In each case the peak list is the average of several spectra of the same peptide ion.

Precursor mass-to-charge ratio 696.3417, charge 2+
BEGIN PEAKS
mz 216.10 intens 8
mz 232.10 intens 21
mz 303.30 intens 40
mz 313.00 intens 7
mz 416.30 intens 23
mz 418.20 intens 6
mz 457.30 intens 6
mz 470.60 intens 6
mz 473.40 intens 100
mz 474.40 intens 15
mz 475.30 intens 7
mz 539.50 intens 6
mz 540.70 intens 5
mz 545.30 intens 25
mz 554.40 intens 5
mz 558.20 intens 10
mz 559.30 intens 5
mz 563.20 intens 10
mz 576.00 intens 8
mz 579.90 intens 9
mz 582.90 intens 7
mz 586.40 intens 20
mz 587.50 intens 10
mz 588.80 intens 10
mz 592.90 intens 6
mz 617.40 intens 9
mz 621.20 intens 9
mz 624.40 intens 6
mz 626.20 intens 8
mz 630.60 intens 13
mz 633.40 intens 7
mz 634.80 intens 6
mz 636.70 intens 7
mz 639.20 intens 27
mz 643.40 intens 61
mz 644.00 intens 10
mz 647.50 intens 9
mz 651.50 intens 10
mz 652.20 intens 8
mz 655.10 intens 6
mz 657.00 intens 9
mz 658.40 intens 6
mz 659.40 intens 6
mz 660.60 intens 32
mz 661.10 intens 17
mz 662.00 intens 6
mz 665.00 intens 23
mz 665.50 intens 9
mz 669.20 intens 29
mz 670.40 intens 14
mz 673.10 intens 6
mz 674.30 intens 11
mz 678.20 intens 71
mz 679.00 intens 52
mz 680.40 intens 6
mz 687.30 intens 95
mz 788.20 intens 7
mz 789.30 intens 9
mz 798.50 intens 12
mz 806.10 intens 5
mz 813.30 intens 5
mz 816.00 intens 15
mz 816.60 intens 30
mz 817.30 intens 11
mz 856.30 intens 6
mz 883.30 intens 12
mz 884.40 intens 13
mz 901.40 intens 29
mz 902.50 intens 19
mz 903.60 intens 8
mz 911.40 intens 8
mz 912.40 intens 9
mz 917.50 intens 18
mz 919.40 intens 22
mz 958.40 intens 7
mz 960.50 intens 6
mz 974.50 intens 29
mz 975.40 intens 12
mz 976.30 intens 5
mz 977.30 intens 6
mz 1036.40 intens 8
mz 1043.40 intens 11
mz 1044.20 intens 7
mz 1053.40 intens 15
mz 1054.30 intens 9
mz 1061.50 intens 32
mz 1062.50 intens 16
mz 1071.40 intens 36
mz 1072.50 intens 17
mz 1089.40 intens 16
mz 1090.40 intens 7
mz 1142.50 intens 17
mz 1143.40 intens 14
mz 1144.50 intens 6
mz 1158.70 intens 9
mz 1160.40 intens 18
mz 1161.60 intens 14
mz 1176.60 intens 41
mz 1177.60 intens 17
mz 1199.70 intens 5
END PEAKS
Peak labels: 232.10 y2; 303.30 y3; 416.30 y4; 473.40 y5; 586.40 y6; 816.60 y8; 917.50 y9; 974.50 y10; 1061.50 y11; 1176.60 y12; 588.80 y12^2; 216.10 b2; 418.20 b4; 919.40 b9; 1089.40 b11; 1160.40 b12; 457.30 b5-H2O; 558.20 b6-H2O; 789.30 b8-NH3; 901.40 b9-H2O; 958.40 b10-H2O; 1071.40 b11-H2O; 1142.50 b12-H2O; 1199.70 b13-H2O; 474.40 y5+i; 902.50 b9-H2O+i; 975.40 y10+i; 1062.50 y11+i; 1090.40 b11+i; 1143.40 b12-H2O+i; 1161.60 b12+i; 1177.60 y12+i
Peptide matches:
1. NTDSGTETLGLAGR [almost certain, 99%]
Bond coverage: 10 of 13
From protein: Meiotically up-regulated gene 157 protein (mug157, Q10449)
Protein's organism: Schizosaccharomyces pombe

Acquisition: The sample was obtained from Schizosaccharomyces pombe. Fragmentation was carried out by CID. Fragment m/z values are accurate only to about 0.5.